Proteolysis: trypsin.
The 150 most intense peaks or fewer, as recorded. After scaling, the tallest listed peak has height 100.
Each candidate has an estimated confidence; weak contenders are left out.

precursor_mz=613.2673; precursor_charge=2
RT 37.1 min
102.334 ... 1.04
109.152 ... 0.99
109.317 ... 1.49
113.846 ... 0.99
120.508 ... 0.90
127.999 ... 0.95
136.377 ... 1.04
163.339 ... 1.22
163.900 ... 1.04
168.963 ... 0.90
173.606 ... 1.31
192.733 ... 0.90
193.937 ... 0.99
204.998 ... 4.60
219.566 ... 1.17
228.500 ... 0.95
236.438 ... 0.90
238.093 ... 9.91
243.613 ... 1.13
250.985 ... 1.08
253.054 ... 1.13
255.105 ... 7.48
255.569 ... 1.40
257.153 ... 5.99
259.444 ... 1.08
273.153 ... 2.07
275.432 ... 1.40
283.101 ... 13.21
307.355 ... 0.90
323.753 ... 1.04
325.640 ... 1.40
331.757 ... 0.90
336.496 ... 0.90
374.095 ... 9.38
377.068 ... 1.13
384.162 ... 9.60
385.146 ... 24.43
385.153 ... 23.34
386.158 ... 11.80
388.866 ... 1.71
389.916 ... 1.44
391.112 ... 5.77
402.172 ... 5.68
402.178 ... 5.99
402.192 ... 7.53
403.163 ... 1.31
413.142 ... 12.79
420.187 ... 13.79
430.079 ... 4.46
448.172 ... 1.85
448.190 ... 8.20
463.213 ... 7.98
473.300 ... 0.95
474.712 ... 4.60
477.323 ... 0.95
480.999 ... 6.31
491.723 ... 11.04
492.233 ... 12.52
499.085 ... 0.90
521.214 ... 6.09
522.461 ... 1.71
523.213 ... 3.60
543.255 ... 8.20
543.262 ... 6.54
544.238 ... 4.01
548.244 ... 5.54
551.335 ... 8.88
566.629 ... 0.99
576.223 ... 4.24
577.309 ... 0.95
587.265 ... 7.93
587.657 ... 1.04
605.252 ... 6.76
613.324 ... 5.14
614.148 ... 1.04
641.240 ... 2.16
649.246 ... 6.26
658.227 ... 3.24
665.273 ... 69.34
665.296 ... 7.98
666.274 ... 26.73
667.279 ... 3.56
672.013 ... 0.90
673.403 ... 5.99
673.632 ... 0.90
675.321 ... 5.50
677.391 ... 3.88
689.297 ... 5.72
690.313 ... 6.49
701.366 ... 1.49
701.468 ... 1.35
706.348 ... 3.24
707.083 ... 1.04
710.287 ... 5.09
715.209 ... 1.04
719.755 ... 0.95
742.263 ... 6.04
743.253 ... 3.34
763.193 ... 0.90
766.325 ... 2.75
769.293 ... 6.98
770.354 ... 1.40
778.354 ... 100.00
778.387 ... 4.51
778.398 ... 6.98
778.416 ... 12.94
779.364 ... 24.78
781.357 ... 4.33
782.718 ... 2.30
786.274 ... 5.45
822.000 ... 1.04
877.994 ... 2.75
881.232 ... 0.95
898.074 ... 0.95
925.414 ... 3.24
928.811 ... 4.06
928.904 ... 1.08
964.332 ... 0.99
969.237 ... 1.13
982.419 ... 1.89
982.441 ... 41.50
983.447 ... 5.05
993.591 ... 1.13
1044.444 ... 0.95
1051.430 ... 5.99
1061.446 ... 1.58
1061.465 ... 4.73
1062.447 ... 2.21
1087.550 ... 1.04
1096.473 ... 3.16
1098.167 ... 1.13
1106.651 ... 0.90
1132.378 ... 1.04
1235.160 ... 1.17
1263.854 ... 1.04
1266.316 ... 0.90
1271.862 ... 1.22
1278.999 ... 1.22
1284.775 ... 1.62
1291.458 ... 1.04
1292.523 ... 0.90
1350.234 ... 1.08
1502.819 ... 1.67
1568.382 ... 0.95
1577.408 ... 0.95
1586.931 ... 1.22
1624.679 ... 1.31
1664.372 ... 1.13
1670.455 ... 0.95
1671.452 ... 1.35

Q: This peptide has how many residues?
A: 9 residues long.

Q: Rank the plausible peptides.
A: ENGFIY(+79.97)FQK
Match confidence: confident

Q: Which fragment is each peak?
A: 778.354 y5, 665.273 y4, 982.441 y7, 666.274 y4+i, 420.187 a4, 283.101 b3-H2O, 491.723 y7(2+), 448.190 b4, 543.255 b5-H2O, 463.213 y6(2+), 786.274 b6-H2O, 983.447 y7+i, 544.238 b5-NH3, 667.279 y4+2i, 925.414 y6, 1096.473 y8